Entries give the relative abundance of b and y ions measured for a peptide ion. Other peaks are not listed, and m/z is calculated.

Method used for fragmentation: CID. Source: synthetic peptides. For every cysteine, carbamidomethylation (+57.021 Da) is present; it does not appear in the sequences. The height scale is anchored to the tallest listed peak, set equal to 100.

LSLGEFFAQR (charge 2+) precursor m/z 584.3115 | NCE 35
175.119 4 y1
201.123 6 b2
303.178 11 y2
314.207 2 b3
371.229 5 b4
374.215 30 y3
399.201 2 y6++
484.253 100 y8++
500.271 17 b5
521.283 36 y4
527.769 15 y9++
647.340 9 b6
668.352 62 y5
794.408 11 b7
797.394 21 y6
854.416 75 y7
865.445 5 b8
967.500 32 y8
993.504 9 b9
1054.532 7 y9

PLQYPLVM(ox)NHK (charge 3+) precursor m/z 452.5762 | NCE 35
147.113 3 y1
211.144 36 b2
273.129 5 y4++
284.172 2 y2
322.663 16 y5++
339.203 39 b3
379.205 3 y6++
398.215 28 y3
427.731 48 y7++
502.266 59 b4
509.263 69 y8++
545.250 62 y4
573.292 100 y9++
599.319 23 b5
605.308 11 b10++
629.834 67 y10++
644.318 80 y5
712.403 44 b6
757.403 13 y6
811.471 5 b7
854.455 38 y7
1017.519 7 y8

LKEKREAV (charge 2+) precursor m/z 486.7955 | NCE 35
242.186 16 b2
366.206 2 y6++
371.229 19 b3
392.737 9 b6++
428.256 40 b7++
430.253 53 y7++
474.267 13 y4
499.324 2 b4
602.362 33 y5
655.425 2 b5
731.405 100 y6
784.468 2 b6
855.505 2 b7
859.500 2 y7

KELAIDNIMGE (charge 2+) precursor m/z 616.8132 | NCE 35
205.082 23 y2
258.145 4 b2
336.122 30 y3
371.229 11 b3
442.266 15 b4
449.206 8 y4
514.776 6 b9++
543.287 12 b10++
555.350 100 b5
563.249 10 y5
670.377 13 b6
678.276 68 y6
784.420 6 b7
791.360 17 y7
862.398 14 y8
897.504 59 b8
975.482 7 y9
1028.544 79 b9
1085.566 17 b10

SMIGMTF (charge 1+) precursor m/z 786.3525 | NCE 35
267.134 10 y2
332.164 3 b3
389.185 16 b4
398.174 14 y3
455.196 15 y4
520.226 77 b5
568.280 85 y5
621.273 100 b6
699.320 3 y6

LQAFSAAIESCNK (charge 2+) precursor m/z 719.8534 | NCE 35
242.150 22 b2
261.156 3 y2
313.187 21 b3
375.676 1 y6++
421.186 13 y3
460.255 11 b4
490.229 6 y9++
508.218 55 y4
547.287 7 b5
599.282 2 y11++
618.325 15 b6
637.261 79 y5
663.311 8 y12++
689.362 19 b7
750.345 50 y6
802.446 29 b8
821.382 59 y7
892.419 40 y8
931.488 27 b9
979.451 75 y9
1018.520 8 b10
1126.520 45 y10
1178.551 3 b11
1197.557 100 y11
1292.594 5 b12

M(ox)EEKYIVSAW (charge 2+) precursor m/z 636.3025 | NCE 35
205.097 57 y1
276.134 28 y2
277.085 7 b2
363.166 31 y3
406.128 5 b3
433.742 1 y7++
455.223 8 b7++
462.235 27 y4
498.263 12 y8++
534.223 71 b4
562.785 2 y9++
575.319 8 y5
697.286 9 b5
738.382 5 y6
810.370 34 b6
866.477 6 y7
909.439 87 b7
995.520 8 y8
996.471 33 b8
1067.508 100 b9
1124.562 2 y9

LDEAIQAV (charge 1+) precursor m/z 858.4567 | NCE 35
317.182 6 y3
358.161 2 b3
429.198 13 b4
430.266 3 y4
501.303 1 y5
542.282 23 b5
630.346 4 y6
670.341 41 b6
741.378 100 b7